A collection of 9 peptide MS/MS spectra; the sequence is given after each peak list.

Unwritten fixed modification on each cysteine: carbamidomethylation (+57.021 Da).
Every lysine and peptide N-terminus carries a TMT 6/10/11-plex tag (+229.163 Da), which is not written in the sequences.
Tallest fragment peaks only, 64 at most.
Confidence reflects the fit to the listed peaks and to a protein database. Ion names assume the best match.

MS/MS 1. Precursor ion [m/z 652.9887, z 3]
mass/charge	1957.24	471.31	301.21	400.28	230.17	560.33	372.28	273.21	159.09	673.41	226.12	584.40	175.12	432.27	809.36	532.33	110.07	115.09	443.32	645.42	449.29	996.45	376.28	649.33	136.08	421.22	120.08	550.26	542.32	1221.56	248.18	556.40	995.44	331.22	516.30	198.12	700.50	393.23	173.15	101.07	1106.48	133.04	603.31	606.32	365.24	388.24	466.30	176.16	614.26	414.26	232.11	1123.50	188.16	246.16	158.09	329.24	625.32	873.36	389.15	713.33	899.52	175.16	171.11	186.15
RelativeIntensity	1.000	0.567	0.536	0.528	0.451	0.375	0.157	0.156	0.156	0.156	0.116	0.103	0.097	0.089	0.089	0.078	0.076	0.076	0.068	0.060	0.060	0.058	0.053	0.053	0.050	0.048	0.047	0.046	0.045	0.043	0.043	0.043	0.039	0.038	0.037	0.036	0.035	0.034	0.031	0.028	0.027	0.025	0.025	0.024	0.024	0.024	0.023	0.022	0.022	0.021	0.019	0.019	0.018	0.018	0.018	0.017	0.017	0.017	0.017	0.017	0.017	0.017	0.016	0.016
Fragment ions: [(175.12, "y1 +R"), (614.26, "y4 +EYM(ox)"), (713.33, "y5 +V"), (873.36, "y6 +C"), (331.22, "b1 +T"), (432.27, "b2 +T"), (560.33, "b3 +Q"), (673.41, "b4 +I"), (158.09, "y1-NH3"), (421.22, "y3-CH4SO"), (550.26, "y4-CH4SO"), (649.33, "y5-CH4SO"), (809.36, "y6-CH4SO"), (995.44, "y7-CH4SO"), (1123.50, "y8-CH4SO"), (414.26, "b2-H2O"), (542.32, "b3-H2O"), (532.33, "a3"), (645.42, "a4"), (101.07, "Imm-Q"), (133.04, "Imm-C(cam)"), (136.08, "Imm-Y"), (159.09, "Imm-W"), (230.17, "intact tag")]
Best match: TTQIPQWCVEYM(ox)R, 0.99
Elemental formula: C83[13C]4H134N21[15N]O25S2
Calculated monoisotopic mass: 1955.9436 Da
Matched intensity: 32%

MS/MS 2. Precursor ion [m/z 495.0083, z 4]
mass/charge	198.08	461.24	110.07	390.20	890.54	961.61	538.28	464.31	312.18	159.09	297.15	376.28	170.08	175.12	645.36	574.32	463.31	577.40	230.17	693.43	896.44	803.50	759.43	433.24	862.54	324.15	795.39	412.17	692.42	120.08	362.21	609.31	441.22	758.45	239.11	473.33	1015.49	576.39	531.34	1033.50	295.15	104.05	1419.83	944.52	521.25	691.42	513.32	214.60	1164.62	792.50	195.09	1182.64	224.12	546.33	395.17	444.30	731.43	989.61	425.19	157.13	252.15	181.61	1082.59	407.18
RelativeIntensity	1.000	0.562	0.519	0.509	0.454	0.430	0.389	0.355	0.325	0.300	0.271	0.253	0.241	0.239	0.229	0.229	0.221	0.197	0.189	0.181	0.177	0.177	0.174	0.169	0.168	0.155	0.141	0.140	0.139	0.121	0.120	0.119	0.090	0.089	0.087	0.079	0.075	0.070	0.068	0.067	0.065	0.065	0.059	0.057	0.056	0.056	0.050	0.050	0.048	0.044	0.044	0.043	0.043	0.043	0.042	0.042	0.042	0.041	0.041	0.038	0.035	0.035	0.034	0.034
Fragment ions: [(175.12, "y1 +R"), (312.18, "y2 +H"), (441.22, "y3 +E"), (538.28, "y4 +P"), (609.31, "y5 +A"), (795.39, "y6 +W"), (896.44, "y7 +T"), (1033.50, "y8 +H"), (390.20, "b1 +C"), (461.24, "b2 +A"), (574.32, "b3 +L"), (645.36, "b4 +A"), (758.45, "b5 +L"), (944.52, "b6 +W"), (1182.64, "b8 +HT"), (295.15, "y2-NH3"), (521.25, "y4-NH3"), (1015.49, "y8-H2O"), (1164.62, "b8-H2O"), (362.21, "a1"), (433.24, "a2"), (546.33, "a3"), (239.11, "int(HT)"), (324.15, "int(WH)"), (407.18, "int(WHT-H2O)"), (425.19, "int(WHT)"), (110.07, "Imm-H"), (159.09, "Imm-W"), (230.17, "intact tag")]
Best match: CALALWHTWAPEHR, 0.99
Elemental formula: C88[13C]4H134N25[15N]O21S
Calculated monoisotopic mass: 1976.0042 Da
Matched intensity: 49%

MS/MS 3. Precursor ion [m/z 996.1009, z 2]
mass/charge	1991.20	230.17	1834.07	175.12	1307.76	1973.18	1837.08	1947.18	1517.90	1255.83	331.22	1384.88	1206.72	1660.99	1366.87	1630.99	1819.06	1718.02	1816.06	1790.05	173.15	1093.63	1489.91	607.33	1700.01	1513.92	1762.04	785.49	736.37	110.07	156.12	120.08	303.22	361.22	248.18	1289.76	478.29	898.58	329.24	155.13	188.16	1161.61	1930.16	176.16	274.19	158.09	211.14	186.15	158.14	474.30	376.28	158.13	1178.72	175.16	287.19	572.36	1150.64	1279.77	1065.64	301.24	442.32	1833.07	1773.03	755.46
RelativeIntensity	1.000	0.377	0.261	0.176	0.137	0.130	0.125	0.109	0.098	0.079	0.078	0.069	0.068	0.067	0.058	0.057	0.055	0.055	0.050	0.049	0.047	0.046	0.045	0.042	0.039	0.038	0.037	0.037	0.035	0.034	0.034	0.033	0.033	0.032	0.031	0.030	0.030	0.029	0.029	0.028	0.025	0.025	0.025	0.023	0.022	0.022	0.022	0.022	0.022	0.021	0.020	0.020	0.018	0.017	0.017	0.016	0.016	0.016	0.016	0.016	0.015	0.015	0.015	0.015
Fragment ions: [(175.12, "y1 +R"), (274.19, "y2 +V"), (361.22, "y3 +S"), (474.30, "y4 +L"), (785.49, "y7 +TPL"), (898.58, "y8 +L"), (1255.83, "y9 +K"), (1384.88, "y10 +E"), (1513.92, "y11 +E"), (1660.99, "y12 +F"), (331.22, "b1 +T"), (478.29, "b2 +F"), (607.33, "b3 +E"), (736.37, "b4 +E"), (1093.63, "b5 +K"), (1206.72, "b6 +L"), (1307.76, "b7 +T"), (1517.90, "b9 +PL"), (1630.99, "b10 +L"), (1718.02, "b11 +S"), (158.09, "y1-NH3"), (1366.87, "y10-H2O"), (1289.76, "b7-H2O"), (1700.01, "b11-H2O"), (303.22, "a1"), (1065.64, "a5"), (1178.72, "a6"), (1279.77, "a7"), (1489.91, "a9"), (1991.20, "parent"), (120.08, "Imm-F"), (230.17, "intact tag")]
Best match: TFEEKLTPLLSVR, 0.99
Elemental formula: C86[13C]8H157N19[15N]2O25
Calculated monoisotopic mass: 1990.1869 Da
Matched intensity: 68%

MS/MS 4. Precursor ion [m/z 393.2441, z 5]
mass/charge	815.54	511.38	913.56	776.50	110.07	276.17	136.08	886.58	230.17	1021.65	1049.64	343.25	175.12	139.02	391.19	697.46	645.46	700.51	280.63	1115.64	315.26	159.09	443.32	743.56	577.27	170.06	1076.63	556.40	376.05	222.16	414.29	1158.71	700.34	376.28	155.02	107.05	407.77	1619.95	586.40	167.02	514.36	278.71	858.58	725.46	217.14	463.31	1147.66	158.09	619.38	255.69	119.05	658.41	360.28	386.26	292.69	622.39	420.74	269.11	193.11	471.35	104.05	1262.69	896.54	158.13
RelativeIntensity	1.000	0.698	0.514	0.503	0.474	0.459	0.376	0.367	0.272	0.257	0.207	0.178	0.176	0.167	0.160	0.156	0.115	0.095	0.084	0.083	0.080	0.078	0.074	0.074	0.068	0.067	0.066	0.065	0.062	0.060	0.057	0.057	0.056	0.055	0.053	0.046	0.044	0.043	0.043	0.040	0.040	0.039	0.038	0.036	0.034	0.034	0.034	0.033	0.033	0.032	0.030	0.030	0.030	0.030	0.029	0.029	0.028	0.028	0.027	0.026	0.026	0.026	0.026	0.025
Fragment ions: [(175.12, "y1 +R"), (645.46, "y3 +LK"), (776.50, "y4 +M"), (913.56, "y5 +H"), (1076.63, "y6 +Y"), (1147.66, "y7 +A"), (1262.69, "y8 +D"), (1619.95, "y9 +K"), (343.25, "b1 +I"), (700.51, "b2 +K"), (815.54, "b3 +D"), (886.58, "b4 +A"), (1049.64, "b5 +Y"), (158.09, "y1-NH3"), (514.36, "y2-H2O"), (896.54, "y5-NH3"), (315.26, "a1"), (858.58, "a4"), (1021.65, "a5"), (269.11, "int(HM)"), (471.35, "int(LK)"), (104.05, "Imm-M"), (110.07, "Imm-H"), (136.08, "Imm-Y"), (230.17, "intact tag")]
Best match: IKDAYHMLKR, 0.99
Elemental formula: C81[13C]12H155N20[15N]3O20S
Calculated monoisotopic mass: 1961.1853 Da
Matched intensity: 60%

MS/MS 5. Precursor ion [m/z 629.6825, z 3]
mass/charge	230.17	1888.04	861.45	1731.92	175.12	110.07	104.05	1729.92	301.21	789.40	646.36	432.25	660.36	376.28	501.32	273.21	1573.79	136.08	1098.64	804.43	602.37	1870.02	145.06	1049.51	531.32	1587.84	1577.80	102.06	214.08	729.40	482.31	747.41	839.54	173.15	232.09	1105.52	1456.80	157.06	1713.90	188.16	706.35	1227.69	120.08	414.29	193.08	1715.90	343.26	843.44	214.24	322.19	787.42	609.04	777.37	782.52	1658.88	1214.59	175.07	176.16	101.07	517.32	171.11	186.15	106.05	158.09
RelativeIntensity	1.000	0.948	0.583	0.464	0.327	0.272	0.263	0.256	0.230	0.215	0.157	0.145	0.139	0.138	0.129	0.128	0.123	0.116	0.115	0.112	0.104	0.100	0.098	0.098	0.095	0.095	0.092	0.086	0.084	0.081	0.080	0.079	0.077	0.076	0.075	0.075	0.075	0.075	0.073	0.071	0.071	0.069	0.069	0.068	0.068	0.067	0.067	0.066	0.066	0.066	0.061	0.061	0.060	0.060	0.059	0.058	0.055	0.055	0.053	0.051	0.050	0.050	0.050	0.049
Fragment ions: [(175.12, "y1 +R"), (782.52, "y4 +HLK"), (839.54, "y5 +G"), (1098.64, "y7 +MQ"), (1227.69, "y8 +E"), (301.21, "b1 +A"), (432.25, "b2 +M"), (531.32, "b3 +V"), (660.36, "b4 +E"), (789.40, "b5 +E"), (1105.52, "b8 +MQG"), (158.09, "y1-NH3"), (273.21, "a1"), (101.07, "Imm-Q"), (102.06, "Imm-E"), (104.05, "Imm-M"), (110.07, "Imm-H"), (230.17, "intact tag")]
Best match: AMVEEMQGHLKR, 0.99
Elemental formula: C75[13C]8H141N21[15N]2O22S2
Calculated monoisotopic mass: 1886.0272 Da
Matched intensity: 38%

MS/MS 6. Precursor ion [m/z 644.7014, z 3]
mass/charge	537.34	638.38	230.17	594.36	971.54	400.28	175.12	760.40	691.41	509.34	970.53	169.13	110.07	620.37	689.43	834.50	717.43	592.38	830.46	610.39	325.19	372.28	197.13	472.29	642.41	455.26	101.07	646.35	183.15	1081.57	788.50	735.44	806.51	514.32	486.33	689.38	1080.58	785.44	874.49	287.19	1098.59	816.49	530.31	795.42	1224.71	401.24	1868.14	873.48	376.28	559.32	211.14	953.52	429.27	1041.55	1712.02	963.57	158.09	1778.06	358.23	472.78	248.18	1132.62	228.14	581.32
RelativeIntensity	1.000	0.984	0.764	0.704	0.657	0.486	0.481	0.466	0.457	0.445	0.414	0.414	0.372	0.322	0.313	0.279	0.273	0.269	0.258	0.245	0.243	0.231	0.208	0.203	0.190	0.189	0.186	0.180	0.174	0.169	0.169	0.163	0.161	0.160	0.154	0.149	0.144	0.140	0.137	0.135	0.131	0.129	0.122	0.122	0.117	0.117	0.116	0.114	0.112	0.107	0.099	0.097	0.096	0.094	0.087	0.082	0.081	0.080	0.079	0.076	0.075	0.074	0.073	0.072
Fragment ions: [(175.12, "y1 +R"), (472.29, "y4 +PSL"), (559.32, "y5 +S"), (646.35, "y6 +S"), (760.40, "y7 +N"), (873.48, "y8 +L"), (970.53, "y9 +P"), (1098.59, "y10 +Q"), (287.19, "b1 +G"), (400.28, "b2 +L"), (537.34, "b3 +H"), (638.38, "b4 +T"), (735.44, "b5 +P"), (834.50, "b6 +V"), (530.31, "b8^2 +QP"), (158.09, "y1-NH3"), (455.26, "y4-NH3"), (228.14, "y4-NH3^2"), (953.52, "y9-NH3"), (1080.58, "y10-H2O"), (1081.57, "y10-NH3"), (689.38, "y13-H2O^2"), (620.37, "b4-H2O"), (717.43, "b5-H2O"), (816.49, "b6-H2O"), (472.78, "b7-H2O^2"), (372.28, "a2"), (509.34, "a3"), (610.39, "a4"), (806.51, "a6"), (169.13, "int(PV-CO)"), (183.15, "int(PL-CO)"), (197.13, "int(PV)"), (211.14, "int(PL)"), (325.19, "int(PVQ)"), (101.07, "Imm-Q"), (110.07, "Imm-H"), (230.17, "intact tag")]
Best match: GLHTPVQPLNSSPSLR, 0.99
Elemental formula: C82[13C]4H143N24[15N]O25
Calculated monoisotopic mass: 1931.0791 Da
Matched intensity: 68%

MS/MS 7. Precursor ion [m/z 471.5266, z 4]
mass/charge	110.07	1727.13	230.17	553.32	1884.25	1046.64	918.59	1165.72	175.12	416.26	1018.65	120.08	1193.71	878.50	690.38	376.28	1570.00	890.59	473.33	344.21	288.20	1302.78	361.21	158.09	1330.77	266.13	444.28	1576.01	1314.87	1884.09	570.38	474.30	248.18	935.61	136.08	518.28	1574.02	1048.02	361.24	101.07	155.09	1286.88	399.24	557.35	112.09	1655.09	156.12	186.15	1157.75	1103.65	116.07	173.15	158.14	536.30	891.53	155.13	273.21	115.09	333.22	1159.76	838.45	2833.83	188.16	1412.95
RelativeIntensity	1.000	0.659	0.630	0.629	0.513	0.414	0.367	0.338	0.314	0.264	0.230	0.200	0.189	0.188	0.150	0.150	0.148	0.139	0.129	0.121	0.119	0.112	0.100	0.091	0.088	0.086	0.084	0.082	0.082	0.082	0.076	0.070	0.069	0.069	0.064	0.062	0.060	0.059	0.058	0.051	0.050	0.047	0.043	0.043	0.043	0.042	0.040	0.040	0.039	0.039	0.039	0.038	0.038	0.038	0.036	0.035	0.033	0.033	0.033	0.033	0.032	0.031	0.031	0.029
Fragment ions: [(175.12, "y1 +R"), (288.20, "y2 +L"), (416.26, "y3 +Q"), (553.32, "y4 +H"), (690.38, "y5 +H"), (361.21, "b1 +M"), (474.30, "b2 +I"), (918.59, "b4 +SK"), (1046.64, "b5 +Q"), (1193.71, "b6 +F"), (1330.77, "b7 +H"), (158.09, "y1-NH3"), (399.24, "y3-NH3"), (536.30, "y4-NH3"), (333.22, "a1"), (890.59, "a4"), (1018.65, "a5"), (1165.72, "a6"), (1302.78, "a7"), (266.13, "int(HQ)"), (101.07, "Imm-Q"), (110.07, "Imm-H"), (112.09, "Imm-R-NH3"), (120.08, "Imm-F"), (230.17, "intact tag")]
Best match: MISKQFHHQLR, 0.99
Elemental formula: C79[13C]8H141N23[15N]2O19S
Calculated monoisotopic mass: 1882.0765 Da
Matched intensity: 62%

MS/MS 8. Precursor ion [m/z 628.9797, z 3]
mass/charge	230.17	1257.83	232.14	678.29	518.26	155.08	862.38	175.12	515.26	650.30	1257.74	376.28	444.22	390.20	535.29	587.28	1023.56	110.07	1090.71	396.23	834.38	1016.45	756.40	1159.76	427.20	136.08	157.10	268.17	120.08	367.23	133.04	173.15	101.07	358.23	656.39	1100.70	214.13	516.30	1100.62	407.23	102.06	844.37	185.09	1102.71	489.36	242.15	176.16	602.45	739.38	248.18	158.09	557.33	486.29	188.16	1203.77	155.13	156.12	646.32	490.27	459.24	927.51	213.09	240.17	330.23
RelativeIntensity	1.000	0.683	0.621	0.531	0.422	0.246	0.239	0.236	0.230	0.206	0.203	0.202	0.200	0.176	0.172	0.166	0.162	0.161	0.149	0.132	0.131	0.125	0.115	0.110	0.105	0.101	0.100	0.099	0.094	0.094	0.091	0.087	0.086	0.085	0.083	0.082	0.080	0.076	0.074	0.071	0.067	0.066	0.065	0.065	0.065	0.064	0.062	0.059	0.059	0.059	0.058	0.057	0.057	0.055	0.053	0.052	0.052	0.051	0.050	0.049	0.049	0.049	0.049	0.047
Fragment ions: [(175.12, "y1 +R"), (232.14, "y2 +G"), (444.22, "y4 +PD"), (515.26, "y5 +A"), (756.40, "y7 +QL"), (1023.56, "y10 +PGL"), (390.20, "b1 +C"), (518.26, "b2 +Q"), (678.29, "b3 +C"), (862.38, "b5 +PS"), (1016.45, "b7 +PG"), (158.09, "y1-NH3"), (214.13, "y2-H2O"), (427.20, "y4-NH3"), (739.38, "y7-NH3"), (844.37, "b5-H2O"), (490.27, "a2"), (650.30, "a3"), (834.38, "a5"), (268.17, "int(PGL)"), (396.23, "int(PGLQ)"), (101.07, "Imm-Q"), (133.04, "Imm-C(cam)"), (230.17, "intact tag")]
Best match: CQCPSPGLQLAPDGR, 0.99
Elemental formula: C75[13C]4H130N23[15N]O25S2
Calculated monoisotopic mass: 1883.9185 Da
Matched intensity: 56%

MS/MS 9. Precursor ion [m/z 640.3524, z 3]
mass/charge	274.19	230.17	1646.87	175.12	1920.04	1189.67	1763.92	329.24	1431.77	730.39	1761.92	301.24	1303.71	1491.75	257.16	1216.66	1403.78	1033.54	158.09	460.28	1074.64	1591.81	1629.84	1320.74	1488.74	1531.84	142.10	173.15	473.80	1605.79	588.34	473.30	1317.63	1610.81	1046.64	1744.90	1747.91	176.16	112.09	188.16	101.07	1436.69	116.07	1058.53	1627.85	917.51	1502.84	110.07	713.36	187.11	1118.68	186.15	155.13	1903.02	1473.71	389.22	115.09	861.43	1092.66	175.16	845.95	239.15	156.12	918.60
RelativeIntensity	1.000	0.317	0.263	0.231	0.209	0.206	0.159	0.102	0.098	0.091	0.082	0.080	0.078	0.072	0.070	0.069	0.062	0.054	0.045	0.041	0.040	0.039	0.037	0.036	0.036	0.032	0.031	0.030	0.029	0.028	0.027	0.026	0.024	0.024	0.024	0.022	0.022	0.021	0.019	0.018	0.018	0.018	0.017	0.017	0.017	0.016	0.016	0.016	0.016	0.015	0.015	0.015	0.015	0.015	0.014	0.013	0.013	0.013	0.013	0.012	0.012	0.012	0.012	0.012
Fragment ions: [(175.12, "y1 +R"), (274.19, "y2 +V"), (389.22, "y3 +D"), (730.39, "y6 +NQV"), (329.24, "b1 +V"), (460.28, "b2 +M"), (588.34, "b3 +Q"), (473.30, "b4^2 +K"), (1074.64, "b5 +E"), (1189.67, "b6 +D"), (1303.71, "b7 +N"), (1431.77, "b8 +Q"), (158.09, "y1-NH3"), (257.16, "y2-NH3"), (713.36, "y6-NH3"), (1627.85, "b10-H2O"), (301.24, "a1"), (1046.64, "a5"), (1403.78, "a8"), (101.07, "Imm-Q"), (112.09, "Imm-R-NH3"), (230.17, "intact tag"), (473.80, "b4^2 isotope")]
Best match: VMQKEDNQVDVR, 0.99
Elemental formula: C75[13C]8H141N21[15N]2O26S
Calculated monoisotopic mass: 1918.0348 Da
Matched intensity: 62%

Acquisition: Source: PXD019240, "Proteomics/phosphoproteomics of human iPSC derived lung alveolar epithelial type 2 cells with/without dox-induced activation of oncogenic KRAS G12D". The sample analysed here came from Homo sapiens. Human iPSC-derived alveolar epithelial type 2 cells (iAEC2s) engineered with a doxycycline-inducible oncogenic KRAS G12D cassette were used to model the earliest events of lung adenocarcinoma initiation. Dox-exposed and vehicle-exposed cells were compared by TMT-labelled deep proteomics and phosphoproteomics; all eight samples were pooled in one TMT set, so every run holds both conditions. Enzyme used for proteolysis: trypsin. Mass spectrometer used: Q Exactive HF-X. Fragment m/z values are singly charged equivalents where a charge could be assigned, and as recorded otherwise.